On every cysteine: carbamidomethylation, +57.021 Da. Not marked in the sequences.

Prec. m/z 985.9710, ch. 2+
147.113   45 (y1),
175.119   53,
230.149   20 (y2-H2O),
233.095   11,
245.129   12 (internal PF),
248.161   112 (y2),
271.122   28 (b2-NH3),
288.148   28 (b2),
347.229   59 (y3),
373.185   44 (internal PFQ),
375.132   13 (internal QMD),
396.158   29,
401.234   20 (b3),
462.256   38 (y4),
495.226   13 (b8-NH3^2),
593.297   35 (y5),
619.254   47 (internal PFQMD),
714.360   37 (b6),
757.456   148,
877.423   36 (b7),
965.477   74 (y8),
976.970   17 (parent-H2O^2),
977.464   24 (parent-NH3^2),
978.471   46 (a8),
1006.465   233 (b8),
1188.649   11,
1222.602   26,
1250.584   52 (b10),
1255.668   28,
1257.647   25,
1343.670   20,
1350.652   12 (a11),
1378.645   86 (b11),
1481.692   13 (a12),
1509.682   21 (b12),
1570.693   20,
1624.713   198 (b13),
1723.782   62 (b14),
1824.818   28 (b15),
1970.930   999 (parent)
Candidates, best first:
- MRLPSEYEPFQMDVTK, probability 99%
Modifications: none; Precursor error: -0.2 ppm; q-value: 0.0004; From protein: Angiotensin-converting enzyme (NEMVEDRAFT_v1g240958, A7RVF2); Observed mass: 1969.927 Da; Residues the ladder does not order: M1-R2, P4-E6, P9-F10

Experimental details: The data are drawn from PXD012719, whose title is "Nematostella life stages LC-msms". Sample origin: Nematostella vectensis. Enzyme: trypsin. Instrument = Q Exactive. Where isotope peaks gave a fragment's charge, it was converted to its singly charged m/z.